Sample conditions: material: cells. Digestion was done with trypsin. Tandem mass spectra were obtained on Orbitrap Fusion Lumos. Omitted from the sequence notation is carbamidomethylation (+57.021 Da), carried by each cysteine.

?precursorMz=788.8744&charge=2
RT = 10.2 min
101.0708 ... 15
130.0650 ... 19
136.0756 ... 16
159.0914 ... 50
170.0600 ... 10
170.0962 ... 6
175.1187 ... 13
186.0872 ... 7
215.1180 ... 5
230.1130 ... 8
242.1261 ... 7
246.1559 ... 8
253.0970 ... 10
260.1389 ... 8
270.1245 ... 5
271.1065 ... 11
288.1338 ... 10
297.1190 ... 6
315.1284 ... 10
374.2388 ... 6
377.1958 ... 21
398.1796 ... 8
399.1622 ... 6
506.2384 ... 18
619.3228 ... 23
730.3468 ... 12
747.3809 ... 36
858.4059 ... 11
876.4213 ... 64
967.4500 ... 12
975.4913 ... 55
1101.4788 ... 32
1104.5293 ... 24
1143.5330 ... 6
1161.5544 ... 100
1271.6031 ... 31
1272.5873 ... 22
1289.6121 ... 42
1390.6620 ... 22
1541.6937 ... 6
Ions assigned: 175.12 is y(1) +R | 246.16 is y(2) +A | 377.20 is y(3) +M | 506.24 is y(4) +E | 619.32 is y(5) +L | 747.38 is y(6) +Q | 876.42 is y(7) +E | 975.49 is y(8) +V | 1104.53 is y(9) +E | 1161.55 is y(10) +G | 1289.61 is y(11) +Q | 1390.66 is y(12) +T | 288.13 is b(2) +WT | 730.35 is y(6)-NH3 | 858.41 is y(7)-H2O | 1271.60 is y(11)-H2O | 1272.59 is y(11)-NH3 | 270.12 is b(2)-H2O | 398.18 is b(3)-H2O | 399.16 is b(3)-NH3 | 260.14 is a(2) | 186.09 is QG internal | 230.11 is TQ internal | 297.12 is QGE-H2O internal | 315.13 is QGE internal | 101.07 is Imm-Q | 159.09 is Imm-W
Possible peptides:
1. WTQGEVEQLEMAR (0.99)
Molecular formula: C67H105N19O23S | Calculated monoisotopic mass: 1575.7351 Da | Precursor error: -0.6 ppm | Backbone bonds with an ion: 12 of 12